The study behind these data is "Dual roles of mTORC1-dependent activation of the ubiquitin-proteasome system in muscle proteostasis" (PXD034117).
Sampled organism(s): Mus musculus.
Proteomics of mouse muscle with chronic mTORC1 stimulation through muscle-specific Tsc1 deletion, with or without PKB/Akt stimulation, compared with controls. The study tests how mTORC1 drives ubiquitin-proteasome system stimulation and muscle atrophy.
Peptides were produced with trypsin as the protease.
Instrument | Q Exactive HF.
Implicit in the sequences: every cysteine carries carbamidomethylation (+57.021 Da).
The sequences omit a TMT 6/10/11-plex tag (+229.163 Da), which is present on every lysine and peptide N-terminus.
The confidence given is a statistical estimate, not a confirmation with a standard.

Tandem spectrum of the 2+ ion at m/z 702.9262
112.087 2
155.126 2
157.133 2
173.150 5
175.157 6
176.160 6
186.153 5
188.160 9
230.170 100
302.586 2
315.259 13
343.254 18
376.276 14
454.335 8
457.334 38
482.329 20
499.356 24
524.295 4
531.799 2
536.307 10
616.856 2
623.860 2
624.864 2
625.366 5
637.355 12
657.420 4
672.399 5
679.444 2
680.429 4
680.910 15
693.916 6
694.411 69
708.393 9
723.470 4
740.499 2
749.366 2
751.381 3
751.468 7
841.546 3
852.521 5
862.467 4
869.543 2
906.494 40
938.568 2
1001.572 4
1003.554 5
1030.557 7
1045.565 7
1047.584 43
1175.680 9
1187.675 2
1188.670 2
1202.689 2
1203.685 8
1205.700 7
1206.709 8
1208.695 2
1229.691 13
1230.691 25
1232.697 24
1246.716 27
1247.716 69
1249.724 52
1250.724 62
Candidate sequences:
1. LRPTATCK (0.99)
Mods: only the fixed ones
Molecular formula: C55[13C]8H111N15[15N]2O16S
Precursor mass error: +3.8 ppm
Backbone bonds with an ion: 6 of 7
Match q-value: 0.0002
Residues whose order the peaks leave open: P3-T4
Fragment assignments: {"112.087": "immonium R-NH3", "230.170": "intact tag", "315.259": "a1", "343.254": "b1", "376.276": "y1", "482.329": "b2-NH3", "499.356": "b2", "531.799": "y7 2+", "536.307": "y2", "637.355": "y3", "679.444": "b4-H2O", "680.429": "b4-NH3", "693.916": "p-H2O 2+", "694.411": "p-NH3 2+", "708.393": "y4", "751.468": "b5-NH3", "841.546": "a6", "852.521": "b6-NH3", "869.543": "b6", "906.494": "y6", "1045.565": "y7-NH3"}